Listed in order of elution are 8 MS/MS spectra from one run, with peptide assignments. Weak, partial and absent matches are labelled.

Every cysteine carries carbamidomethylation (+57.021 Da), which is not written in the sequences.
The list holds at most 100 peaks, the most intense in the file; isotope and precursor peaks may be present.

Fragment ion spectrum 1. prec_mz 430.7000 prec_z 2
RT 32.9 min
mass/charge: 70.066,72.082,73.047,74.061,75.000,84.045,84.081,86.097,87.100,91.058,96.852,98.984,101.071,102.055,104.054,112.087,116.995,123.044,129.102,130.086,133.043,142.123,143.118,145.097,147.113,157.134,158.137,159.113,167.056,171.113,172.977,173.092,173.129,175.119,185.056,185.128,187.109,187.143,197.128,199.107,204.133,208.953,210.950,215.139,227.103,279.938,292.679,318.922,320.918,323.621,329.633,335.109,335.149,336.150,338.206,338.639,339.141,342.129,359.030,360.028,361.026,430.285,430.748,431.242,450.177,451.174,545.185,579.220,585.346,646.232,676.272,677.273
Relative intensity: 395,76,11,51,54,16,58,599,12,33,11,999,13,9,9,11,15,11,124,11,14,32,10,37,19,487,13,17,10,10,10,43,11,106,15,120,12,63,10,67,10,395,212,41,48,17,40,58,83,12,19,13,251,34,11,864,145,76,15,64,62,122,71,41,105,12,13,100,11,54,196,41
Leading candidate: ALPEDCR
Est. probability: 75%
Observed mass: 859.385 Da
Labelled peaks:
175.119 → y1
335.149 → y2
450.177 → y3
579.220 → y4
676.272 → y5
338.639 → y5^2
185.128 → b2
329.633 → y5-18^2
157.134 → a2
199.107 → int. PE-28
227.103 → int. PE
342.129 → int. PED
70.066 → imm P
84.045 → imm E-18
86.097 → imm L/I
102.055 → imm E
112.087 → imm R-17
133.043 → imm C(cam)
87.100 → imm L/I 13C
158.137 → a2 13C
336.150 → y2 13C
339.141 → y5^2 13C
677.273 → y5 13C

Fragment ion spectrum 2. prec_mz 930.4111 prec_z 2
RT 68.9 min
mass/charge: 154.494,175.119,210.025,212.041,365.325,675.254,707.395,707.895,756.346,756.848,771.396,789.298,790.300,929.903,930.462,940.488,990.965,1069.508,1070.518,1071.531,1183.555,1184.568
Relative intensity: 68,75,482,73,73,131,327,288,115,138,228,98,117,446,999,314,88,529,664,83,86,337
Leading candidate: no reliable match
Observed mass: 1858.808 Da

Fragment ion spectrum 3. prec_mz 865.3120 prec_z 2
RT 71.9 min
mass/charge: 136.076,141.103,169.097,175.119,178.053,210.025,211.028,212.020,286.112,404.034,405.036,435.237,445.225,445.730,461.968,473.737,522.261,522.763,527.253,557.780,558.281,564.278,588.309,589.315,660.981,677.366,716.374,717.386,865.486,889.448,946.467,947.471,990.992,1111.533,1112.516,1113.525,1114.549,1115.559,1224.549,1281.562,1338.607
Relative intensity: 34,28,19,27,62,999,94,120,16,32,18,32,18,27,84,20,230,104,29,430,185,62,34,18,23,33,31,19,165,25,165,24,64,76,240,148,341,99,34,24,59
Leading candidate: none found
Observed mass: 1728.609 Da

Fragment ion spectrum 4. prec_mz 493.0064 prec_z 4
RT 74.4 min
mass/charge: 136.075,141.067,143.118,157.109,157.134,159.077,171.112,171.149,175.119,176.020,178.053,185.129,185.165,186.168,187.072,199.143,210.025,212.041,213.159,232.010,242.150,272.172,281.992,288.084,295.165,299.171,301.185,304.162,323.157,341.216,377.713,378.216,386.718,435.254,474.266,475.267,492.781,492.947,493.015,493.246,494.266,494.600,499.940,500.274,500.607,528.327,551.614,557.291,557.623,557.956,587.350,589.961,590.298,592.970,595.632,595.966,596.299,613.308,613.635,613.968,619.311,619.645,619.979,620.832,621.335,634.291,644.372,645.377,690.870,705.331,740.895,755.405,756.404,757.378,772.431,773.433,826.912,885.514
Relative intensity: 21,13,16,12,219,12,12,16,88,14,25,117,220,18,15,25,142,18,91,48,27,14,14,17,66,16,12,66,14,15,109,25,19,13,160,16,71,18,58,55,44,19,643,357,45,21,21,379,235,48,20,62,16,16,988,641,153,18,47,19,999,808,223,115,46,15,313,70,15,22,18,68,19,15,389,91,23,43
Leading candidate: LADGDTRPGRECIAGKPR
Est. probability: 85%
Modified residues: only the fixed ones; Observed mass: 1967.996 Da; Order taken from the database: G4-D5, T6-R7, P8-I13, A14-K16
Labelled peaks:
175.119 → y1
272.172 → y2
528.327 → y5
620.832 → y11^2
499.940 → y13^3
557.291 → y15^3
595.632 → y16^3
619.311 → y17^3
185.129 → b2
157.109 → y1-18
740.895 → y13-17^2
826.912 → y15-17^2
157.134 → a2
159.077 → int. AD-28
187.072 → int. AD
242.150 → int. IAG
288.084 → int. DGD
500.274 → y13^3 13C
500.607 → y13^3 13C2
557.623 → y15^3 13C
557.956 → y15^3 13C2
595.966 → y16^3 13C
596.299 → y16^3 13C2
619.645 → y17^3 13C
619.979 → y17^3 13C2
621.335 → y11^2 13C

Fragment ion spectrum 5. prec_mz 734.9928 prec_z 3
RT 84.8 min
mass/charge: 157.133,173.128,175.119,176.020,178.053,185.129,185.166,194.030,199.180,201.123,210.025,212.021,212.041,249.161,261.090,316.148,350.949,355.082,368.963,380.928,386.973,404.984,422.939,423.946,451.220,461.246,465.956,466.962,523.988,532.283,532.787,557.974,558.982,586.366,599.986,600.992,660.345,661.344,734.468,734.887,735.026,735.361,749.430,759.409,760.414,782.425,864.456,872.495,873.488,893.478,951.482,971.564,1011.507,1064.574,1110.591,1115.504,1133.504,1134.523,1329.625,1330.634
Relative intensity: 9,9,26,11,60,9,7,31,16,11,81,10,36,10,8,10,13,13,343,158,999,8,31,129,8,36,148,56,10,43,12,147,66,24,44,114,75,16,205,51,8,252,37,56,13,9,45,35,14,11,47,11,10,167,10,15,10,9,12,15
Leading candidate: not identified
Observed mass: 2201.957 Da
Seems to contain ions of: AIMEAADKTDSPVIVQASAGAR, charge 3, m/z 734.38; its peaks: y1 175.119, b2 185.129, y5 461.246, y6 532.283, y7 660.345, y8 759.409, y9 872.495, y10 971.564

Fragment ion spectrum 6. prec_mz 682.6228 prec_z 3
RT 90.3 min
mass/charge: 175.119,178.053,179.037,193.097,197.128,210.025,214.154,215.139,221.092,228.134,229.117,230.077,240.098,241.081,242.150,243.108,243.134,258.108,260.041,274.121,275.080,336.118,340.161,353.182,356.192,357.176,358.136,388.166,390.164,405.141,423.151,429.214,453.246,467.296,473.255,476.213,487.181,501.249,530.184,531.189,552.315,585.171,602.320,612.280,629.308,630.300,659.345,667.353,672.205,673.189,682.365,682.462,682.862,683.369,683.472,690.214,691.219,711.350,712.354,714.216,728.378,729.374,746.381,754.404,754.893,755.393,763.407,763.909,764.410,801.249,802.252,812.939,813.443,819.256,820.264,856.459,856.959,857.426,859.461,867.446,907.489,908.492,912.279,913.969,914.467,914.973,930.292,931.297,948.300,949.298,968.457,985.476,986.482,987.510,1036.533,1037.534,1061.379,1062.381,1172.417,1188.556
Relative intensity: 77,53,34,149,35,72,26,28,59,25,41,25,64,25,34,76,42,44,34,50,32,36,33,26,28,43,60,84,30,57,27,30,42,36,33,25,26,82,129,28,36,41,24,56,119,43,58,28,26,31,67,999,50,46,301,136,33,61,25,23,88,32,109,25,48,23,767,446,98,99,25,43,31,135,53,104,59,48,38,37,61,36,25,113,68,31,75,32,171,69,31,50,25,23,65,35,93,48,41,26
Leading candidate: not identified
Observed mass: 2044.847 Da
Seems to contain ions of: GYDSVPGRDLQLSGGELQR, charge 3, m/z 683.01; its peaks: y1 175.119, b2 221.092, b3 336.118, b4 423.151, y6 659.345, y7 746.381, y8 859.461

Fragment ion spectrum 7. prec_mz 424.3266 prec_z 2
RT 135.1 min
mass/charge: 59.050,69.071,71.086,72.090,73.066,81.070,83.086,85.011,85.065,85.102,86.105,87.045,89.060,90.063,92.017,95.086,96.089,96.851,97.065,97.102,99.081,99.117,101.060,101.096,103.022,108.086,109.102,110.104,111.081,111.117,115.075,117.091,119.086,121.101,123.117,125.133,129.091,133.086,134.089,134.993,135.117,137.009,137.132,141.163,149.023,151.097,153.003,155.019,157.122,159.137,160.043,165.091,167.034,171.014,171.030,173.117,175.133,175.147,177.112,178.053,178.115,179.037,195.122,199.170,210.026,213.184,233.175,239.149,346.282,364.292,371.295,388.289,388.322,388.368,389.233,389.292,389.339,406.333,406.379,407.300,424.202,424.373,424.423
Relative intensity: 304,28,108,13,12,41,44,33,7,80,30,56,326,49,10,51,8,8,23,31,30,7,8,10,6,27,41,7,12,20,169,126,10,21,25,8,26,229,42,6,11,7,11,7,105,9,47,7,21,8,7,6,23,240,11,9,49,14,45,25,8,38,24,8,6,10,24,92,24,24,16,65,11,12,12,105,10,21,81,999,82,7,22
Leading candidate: unidentified
Observed mass: 846.639 Da

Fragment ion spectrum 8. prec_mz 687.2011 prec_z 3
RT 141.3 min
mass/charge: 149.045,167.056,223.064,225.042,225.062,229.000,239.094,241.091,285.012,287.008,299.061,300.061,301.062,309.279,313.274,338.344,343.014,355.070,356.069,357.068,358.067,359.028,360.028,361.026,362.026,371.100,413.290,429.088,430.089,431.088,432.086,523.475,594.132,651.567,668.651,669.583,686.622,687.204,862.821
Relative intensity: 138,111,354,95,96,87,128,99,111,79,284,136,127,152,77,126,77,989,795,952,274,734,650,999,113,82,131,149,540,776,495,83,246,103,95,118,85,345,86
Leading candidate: unknown
Observed mass: 2058.581 Da

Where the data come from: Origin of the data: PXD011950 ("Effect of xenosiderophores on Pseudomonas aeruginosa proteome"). The sample under study is from Pseudomonas aeruginosa PAO1. Sample conditions: strain: PAO1; material: cell lysate; medium: iron-starvation medium. For digestion, trypsin was used. The measurements were made on Q Exactive.